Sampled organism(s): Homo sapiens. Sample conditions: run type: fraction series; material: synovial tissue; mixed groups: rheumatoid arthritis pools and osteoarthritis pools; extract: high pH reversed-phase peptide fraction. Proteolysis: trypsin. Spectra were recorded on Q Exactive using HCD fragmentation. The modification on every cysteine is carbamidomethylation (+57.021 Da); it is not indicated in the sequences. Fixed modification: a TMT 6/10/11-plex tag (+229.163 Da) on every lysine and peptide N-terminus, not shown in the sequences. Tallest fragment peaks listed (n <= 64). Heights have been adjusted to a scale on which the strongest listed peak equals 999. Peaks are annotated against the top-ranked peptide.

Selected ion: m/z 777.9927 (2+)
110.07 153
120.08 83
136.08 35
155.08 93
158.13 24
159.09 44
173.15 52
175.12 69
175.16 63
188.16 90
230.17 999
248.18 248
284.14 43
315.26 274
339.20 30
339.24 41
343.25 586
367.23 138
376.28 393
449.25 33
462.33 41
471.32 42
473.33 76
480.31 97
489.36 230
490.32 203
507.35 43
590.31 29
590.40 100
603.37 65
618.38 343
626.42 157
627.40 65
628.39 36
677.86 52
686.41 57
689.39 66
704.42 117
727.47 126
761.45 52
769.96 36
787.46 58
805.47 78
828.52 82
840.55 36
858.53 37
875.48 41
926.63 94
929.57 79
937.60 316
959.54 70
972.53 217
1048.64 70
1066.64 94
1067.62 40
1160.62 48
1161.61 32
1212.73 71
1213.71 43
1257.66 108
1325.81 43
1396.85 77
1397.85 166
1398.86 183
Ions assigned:
| m/z | ion |
|---|---|
| 110.07 | immonium H |
| 120.08 | immonium F |
| 230.17 | intact tag |
| 315.26 | a1 |
| 339.20 | int QPL |
| 343.25 | b1 |
| 376.28 | y1 |
| 449.25 | int PLTH |
| 462.33 | a2 |
| 489.36 | y2 |
| 490.32 | b2 |
| 618.38 | b3 |
| 626.42 | y3 |
| 727.47 | y4 |
| 828.52 | b5 |
| 840.55 | y5 |
| 929.57 | b6 |
| 937.60 | y6 |
| 1048.64 | y7-NH3 |
| 1066.64 | b7 |
| 1212.73 | y8 |
Best candidate: LFQPLTHLK, 99%
Formula: C69[13C]8H125N15[15N]2O16
Intensity explained: 58%
Species: Homo sapiens
Precursor neutral mass: 1553.971 Da
Order not fixed by the main ion series: none